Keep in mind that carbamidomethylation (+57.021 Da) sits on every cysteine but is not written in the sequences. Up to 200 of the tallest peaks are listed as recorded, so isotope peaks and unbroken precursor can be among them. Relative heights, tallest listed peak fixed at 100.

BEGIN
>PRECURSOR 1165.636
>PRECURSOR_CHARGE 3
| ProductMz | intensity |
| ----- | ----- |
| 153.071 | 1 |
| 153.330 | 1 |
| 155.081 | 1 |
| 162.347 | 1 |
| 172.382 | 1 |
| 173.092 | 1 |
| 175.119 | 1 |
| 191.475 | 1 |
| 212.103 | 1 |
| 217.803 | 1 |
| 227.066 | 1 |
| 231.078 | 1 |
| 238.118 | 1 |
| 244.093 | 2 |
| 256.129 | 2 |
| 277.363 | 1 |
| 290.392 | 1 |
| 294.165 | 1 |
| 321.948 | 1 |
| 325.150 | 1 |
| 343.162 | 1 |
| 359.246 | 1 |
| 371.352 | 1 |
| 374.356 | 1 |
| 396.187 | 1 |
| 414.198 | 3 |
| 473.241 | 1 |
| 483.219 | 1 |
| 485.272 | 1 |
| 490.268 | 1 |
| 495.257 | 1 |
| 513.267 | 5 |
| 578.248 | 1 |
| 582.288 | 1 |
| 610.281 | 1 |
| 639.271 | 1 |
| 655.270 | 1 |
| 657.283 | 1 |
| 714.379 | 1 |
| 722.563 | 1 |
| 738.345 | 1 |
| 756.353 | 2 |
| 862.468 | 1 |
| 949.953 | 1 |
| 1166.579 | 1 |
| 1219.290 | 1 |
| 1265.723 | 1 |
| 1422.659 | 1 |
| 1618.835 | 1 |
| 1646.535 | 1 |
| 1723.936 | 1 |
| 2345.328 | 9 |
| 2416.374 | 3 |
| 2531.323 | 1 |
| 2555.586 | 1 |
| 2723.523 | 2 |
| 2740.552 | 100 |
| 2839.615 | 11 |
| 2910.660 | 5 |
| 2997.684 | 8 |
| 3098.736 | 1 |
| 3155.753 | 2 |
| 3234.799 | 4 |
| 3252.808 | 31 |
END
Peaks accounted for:
175.119 → y1+ +R
2740.552 → y27+
155.081 → b2+ +GP
212.103 → b3+ +G
2723.523 → y27-NH3+
238.118 → internal-GTP-H2O
256.129 → internal-GTP
Best candidate: GPGLSSGAGARRPYAARGTPVGPAAAGGHAPQSLLLR [tentative]
Neutral mass: 3493.886 Da

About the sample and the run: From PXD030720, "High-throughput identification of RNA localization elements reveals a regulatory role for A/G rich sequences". Organism: Mus musculus. Desthiobiotinylated in vitro transcribed RNA probes on streptavidin beads incubated with differentiated CAD or N2a cell lysate; eluates TCA-precipitated, microwave-assisted trypsin digestion; nanoAcquity UPLC with Q Exactive, HCD; MaxQuant label-free. Conditions of this sample: material: RNA pull-down eluate from differentiated neuronal cell lysate; extract: desthiobiotinylated RNA affinity purification. The proteins were cleaved with trypsin. The instrument used was Q Exactive HF. The peak lists were processed by MaxQuant, which moves fragments of known charge to their 1+ m/z.